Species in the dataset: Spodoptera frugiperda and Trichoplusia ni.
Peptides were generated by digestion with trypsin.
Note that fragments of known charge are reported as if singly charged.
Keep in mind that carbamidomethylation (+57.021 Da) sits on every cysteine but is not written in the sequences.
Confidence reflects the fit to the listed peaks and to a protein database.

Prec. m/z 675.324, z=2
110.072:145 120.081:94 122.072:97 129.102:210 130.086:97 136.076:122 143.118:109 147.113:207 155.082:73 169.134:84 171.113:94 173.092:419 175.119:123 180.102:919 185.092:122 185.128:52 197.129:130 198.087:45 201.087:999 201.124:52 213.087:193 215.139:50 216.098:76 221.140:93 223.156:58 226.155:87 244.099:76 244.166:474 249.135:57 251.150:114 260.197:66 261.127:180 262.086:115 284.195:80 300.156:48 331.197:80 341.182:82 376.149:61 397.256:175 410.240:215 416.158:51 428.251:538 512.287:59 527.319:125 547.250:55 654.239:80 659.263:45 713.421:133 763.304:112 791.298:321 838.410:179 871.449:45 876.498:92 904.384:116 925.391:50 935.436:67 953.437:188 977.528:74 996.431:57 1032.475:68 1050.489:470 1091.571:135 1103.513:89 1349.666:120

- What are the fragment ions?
  * 110.072 = imm H
* 129.102 = y1-H2O
* 130.086 = y1-NH3
* 136.076 = imm Y
* 147.113 = y1
* 173.092 = a2
* 201.087 = b2
* 260.197 = y2
* 300.156 = b3
* 376.149 = PDY internal
* 397.256 = y3
* 416.158 = YDH internal
* 512.287 = y4
* 654.239 = PDYYD internal
* 791.298 = PDYYDH internal
* 838.410 = y6
* 953.437 = y7
* 1032.475 = y8-H2O
* 1050.489 = y8

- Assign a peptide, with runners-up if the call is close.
  #1 AEVPDYYDHIK | almost certain

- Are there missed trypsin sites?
  There are none.

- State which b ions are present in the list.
  b2 and b3.

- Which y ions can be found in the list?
  y1, y2, y3, y4, y6, y7 and y8.